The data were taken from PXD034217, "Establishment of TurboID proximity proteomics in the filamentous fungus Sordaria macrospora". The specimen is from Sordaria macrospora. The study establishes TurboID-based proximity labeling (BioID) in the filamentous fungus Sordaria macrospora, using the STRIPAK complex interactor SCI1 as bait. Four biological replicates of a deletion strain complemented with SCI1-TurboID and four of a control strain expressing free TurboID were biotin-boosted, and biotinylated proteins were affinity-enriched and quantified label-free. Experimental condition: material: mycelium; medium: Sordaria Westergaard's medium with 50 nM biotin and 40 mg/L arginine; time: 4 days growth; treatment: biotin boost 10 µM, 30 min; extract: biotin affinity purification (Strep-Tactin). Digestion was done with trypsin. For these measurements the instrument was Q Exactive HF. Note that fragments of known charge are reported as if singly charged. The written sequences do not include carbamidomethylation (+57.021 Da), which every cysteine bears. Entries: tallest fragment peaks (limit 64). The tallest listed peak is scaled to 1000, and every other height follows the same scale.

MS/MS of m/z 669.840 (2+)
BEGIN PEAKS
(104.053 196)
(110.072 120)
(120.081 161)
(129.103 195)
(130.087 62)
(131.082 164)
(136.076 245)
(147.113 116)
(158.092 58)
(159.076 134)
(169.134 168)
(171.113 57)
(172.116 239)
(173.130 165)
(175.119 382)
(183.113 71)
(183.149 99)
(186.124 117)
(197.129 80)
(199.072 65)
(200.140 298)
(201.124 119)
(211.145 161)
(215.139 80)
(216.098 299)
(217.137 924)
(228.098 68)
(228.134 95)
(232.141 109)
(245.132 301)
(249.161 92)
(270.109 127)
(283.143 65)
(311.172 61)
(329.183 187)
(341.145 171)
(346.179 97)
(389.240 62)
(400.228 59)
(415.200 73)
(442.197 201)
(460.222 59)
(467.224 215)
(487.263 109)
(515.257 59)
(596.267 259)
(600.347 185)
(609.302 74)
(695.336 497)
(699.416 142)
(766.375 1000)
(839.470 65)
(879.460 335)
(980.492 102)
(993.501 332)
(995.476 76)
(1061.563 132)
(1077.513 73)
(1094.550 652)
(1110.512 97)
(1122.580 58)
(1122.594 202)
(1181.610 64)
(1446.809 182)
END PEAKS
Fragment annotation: y1 at 175.12; y3 at 467.22; y4 at 596.27; y5 at 695.34; y6 at 766.38; y7 at 879.46; y8 at 993.50; y9 at 1094.55; b2 at 245.13; b3 at 346.18; b4 at 460.22; y1-NH3 at 158.09; y9-NH3 at 1077.51; a2 at 217.14; internal AV at 171.11; internal LT-H2O at 197.13; internal NL-CO at 200.14; internal LT at 215.14; internal TN at 216.10; internal NL at 228.13; internal LTN-H2O at 311.17; internal LTN at 329.18; imm. M at 104.05; imm. Y at 136.08
Sequence: MLTNLAVEYER 99%
Modifications: none
Calculated monoisotopic mass: 1337.6649 Da
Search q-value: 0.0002
Protein: CRAL-TRIO domain-containing protein (SMACR_03703, A0A8S9A4I2)
Protein's organism: Sordaria macrospora
Neutral mass: 1337.665 Da
Order not shown by the fragments: M1-L2, Y9-E10